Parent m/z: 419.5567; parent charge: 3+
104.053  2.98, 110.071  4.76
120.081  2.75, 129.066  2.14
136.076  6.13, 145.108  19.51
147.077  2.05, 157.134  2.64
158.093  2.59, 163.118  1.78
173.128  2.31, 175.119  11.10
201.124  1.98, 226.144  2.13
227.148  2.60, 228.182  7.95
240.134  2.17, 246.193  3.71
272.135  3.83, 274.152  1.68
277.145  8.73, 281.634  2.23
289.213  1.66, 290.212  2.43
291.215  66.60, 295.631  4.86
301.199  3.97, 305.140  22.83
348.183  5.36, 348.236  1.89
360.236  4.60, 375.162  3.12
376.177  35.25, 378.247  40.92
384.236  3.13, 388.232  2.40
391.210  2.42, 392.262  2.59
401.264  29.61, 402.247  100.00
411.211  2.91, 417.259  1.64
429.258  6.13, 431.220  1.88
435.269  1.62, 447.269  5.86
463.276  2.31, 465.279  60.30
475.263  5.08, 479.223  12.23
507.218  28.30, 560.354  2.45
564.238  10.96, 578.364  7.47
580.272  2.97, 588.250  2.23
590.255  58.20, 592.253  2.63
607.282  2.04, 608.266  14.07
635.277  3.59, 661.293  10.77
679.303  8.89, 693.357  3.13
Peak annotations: 291.215 = y(1) +K(+144.10); 378.247 = y(2) +S; 465.279 = y(3) +S; 578.364 = y(4) +L; 305.140 = b(1) +(+144.10)-C(+57.02); 376.177 = b(2) +A; 507.218 = b(3) +M; 608.266 = b(4) +T; 679.303 = b(5) +A; 360.236 = y(2)-H2O; 447.269 = y(3)-H2O; 560.354 = y(4)-H2O; 590.255 = b(4)-H2O; 661.293 = b(5)-H2O; 277.145 = a(1); 348.183 = a(2); 479.223 = a(3); 580.272 = a(4); 173.128 = int(LS-CO); 201.124 = int(LS); 104.053 = imm(M); 145.108 = whole tag
Best candidate: (+144.10)-C(+57.02)AMTALSSK(+144.10)
Conf.: 0.99
Alternative assignments: none in contention
PTMs: an iTRAQ 4-plex tag on the N-terminus, carbamidomethylation on C1 and an iTRAQ 4-plex tag on K9
Molecular formula: C46[13C]6H93N13[15N]2O16S2
Precursor mass error: -2.0 ppm
Bond coverage: 8 of 8
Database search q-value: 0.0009
Protein: T-complex protein 1 subunit eta (Cct7, P80313)
Location: 158-166
Protein's organism: Mus musculus
Stretches of unproven order: none

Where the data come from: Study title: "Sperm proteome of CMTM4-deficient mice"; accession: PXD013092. Taxon: Mus musculus. Recorded for this sample: material: sperm; itraq mix: Cmtm4 knockout and wild type. Enzyme used for proteolysis: trypsin. Tandem mass spectra were obtained on Q Exactive.